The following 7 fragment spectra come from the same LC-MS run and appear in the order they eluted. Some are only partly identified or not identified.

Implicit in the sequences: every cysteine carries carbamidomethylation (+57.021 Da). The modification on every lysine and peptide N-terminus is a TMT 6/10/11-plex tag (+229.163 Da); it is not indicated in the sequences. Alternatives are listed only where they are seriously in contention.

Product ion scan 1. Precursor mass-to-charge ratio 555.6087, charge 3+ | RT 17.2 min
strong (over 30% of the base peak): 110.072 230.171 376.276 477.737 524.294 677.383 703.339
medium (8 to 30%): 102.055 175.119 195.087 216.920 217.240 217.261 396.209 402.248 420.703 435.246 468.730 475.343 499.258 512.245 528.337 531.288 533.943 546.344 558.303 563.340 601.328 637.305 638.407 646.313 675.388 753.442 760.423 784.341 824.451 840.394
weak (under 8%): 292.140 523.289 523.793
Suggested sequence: not identified

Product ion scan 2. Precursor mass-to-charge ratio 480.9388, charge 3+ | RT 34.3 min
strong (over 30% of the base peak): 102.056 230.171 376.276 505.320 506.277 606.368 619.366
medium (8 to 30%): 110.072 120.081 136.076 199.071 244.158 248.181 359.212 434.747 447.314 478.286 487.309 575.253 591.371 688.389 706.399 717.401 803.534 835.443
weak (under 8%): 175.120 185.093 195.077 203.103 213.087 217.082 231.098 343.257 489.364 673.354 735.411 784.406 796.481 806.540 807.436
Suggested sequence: TLDFETEK [25%]; or TLDFEETK [20%]; or another sequence or form [55%]
These differ by one swap of neighbours.
Fragment ions (top candidate): 102.056 = Imm-E; 120.081 = Imm-F; 203.103 = internal ET-CO; 213.087 = internal ET-H2O; 230.171 = tag ion; 231.098 = internal ET; 244.158 = y2-H2O++; 376.276 = y1+; 487.309 = y2-H2O+; 505.320 = y2+; 606.368 = y3+; 688.389 = b4-H2O+; 706.399 = b4+; 717.401 = y4-H2O+; 735.411 = y4+; 835.443 = b5+

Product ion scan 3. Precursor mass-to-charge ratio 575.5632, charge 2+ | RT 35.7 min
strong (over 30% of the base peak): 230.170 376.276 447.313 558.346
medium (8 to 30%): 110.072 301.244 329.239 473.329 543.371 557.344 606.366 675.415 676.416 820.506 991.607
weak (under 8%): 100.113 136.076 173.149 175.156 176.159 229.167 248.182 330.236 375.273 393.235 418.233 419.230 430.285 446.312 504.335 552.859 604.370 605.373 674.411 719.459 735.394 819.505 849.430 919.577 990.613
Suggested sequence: unknown

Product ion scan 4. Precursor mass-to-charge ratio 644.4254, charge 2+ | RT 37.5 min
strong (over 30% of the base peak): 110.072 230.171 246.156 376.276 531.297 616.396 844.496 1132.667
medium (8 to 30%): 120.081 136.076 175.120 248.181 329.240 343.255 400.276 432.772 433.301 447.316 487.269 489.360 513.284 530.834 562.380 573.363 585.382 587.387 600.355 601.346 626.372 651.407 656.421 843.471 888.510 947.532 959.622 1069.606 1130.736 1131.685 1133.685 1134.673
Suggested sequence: VLGTAQLK [20%]; or VTQLQLK [15%]; or another sequence or form [65%]
Another sequence also explains some of the peaks.
Fragment ions (top candidate): 230.171 = tag ion; 329.240 = b1+; 376.276 = y1+; 489.360 = y2+; 959.622 = y7+

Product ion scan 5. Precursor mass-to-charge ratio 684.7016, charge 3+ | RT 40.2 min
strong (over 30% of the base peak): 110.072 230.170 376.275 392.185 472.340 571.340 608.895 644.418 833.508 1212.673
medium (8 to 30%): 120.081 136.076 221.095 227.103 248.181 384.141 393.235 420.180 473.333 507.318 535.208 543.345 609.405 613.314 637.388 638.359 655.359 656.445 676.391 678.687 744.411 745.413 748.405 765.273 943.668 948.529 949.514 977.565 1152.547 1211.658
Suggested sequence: not identified

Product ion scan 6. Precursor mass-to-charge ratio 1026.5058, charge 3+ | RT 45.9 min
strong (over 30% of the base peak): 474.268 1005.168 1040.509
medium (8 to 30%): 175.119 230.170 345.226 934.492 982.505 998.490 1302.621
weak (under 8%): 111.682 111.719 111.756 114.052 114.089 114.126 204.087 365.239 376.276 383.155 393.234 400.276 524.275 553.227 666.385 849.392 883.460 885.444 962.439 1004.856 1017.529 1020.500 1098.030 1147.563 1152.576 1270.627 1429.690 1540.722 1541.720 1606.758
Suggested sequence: YMM[Oxidation]IVDPAISSSGPAGSYRPYDEGLR [85%]; or another sequence or form [15%]
PTMs: oxidation on M3
Monoisotopic mass: 3076.4837 Da
Error: +3.9 ppm
Cleavages seen: 8 of 25
Residues whose order the peaks leave open: M3-I4, P7-D22, G24-L25
Fragment ions: 175.119 = y1+; 230.170 = tag ion; 345.226 = y3+; 365.239 = a1+; 393.234 = b1+; 474.268 = y4+; 524.275 = b2+; 883.460 = b5+; 934.492 = b6-CH4SO+; 998.490 = b6+; 1005.168 = parent-CH4SO+++; 1020.500 = parent-H2O+++; 1040.509 = y20++; 1098.030 = y21++; 1147.563 = y22++; 1302.621 = b22++; 1606.758 = y15-H2O+

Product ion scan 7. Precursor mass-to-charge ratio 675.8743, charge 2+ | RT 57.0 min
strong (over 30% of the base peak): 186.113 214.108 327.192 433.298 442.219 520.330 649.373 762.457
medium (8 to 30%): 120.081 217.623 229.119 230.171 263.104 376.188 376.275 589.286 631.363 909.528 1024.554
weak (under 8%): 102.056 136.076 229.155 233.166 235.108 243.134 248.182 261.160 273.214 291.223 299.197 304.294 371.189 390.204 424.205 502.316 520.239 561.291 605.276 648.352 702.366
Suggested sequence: no reliable match

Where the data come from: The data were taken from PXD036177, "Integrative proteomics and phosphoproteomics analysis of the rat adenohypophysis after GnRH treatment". The specimen is from Rattus norvegicus. Recorded for this sample: material: adenohypophysis; multiplexed conditions: negative control and GnRH (gonadorelin) treated. Digestion enzyme: trypsin. Acquisition details: instrument Q Exactive HF, fragmentation HCD.